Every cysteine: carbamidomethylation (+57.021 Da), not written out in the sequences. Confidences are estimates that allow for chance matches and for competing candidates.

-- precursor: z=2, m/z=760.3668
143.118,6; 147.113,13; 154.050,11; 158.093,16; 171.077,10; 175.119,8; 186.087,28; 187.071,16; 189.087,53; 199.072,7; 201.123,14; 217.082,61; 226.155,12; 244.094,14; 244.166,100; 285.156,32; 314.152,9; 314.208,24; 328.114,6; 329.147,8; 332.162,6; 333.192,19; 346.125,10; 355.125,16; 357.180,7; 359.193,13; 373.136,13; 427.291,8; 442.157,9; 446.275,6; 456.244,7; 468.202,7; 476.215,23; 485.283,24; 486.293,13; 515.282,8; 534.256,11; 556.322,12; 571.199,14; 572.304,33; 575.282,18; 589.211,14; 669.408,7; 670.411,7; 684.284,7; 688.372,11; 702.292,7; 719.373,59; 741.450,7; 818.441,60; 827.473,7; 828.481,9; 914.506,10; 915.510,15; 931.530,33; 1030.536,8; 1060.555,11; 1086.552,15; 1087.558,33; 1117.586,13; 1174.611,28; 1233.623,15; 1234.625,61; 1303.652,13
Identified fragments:
| m/z | ion |
|---|---|
| 147.113 | y1 +K |
| 244.166 | y2 +P |
| 359.193 | y3 +D |
| 515.282 | y5 +GV |
| 572.304 | y6 +G |
| 719.373 | y7 +F |
| 818.441 | y8 +V |
| 931.530 | y9 +I |
| 1117.586 | y11 +GE |
| 1174.611 | y12 +G |
| 1303.652 | y13 +E |
| 217.082 | b2 +SE |
| 346.125 | b3 +E |
| 589.211 | b6 +GGE |
| 702.292 | b7 +I |
| 226.155 | y2-H2O |
| 914.506 | y9-NH3 |
| 199.072 | b2-H2O |
| 328.114 | b3-H2O |
| 442.157 | b5-H2O |
| 571.199 | b6-H2O |
| 684.284 | b7-H2O |
| 189.087 | a2 |
| 187.071 | int EG |
| 244.094 | int EGG |
| 329.147 | int GGVD |
| 357.180 | int GGEI |
| 373.136 | int EEGG |
Best candidate: SEEGGEIVFGGVDPK
Probability: 99%
Molecular formula: C66H102N16O25
Intensity explained: 55%
Bonds covered: 11 of 14
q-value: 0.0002
Order not shown by the fragments: S1-E2, G5-E6, G11-V12

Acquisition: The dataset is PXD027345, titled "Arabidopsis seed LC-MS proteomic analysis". Source organism: Arabidopsis thaliana. Freeze-dried seeds extracted in Tris/sucrose/KCl/MgCl2 buffer with cycloheximide and chloramphenicol; chloroform/methanol precipitation; tryptic digest; Oasis HLB SPE cleanup; nanoAcquity 2-D UPLC coupled to Q Exactive HF. Experimental condition: strain: Columbia-0; material: germinating seeds; genotype: wild type; extract: total protein, chloroform/methanol precipitation, tryptic digest. Peptides were generated by digestion with trypsin. The peptide ions were fragmented by HCD; the mass spectrometer was Q Exactive HF.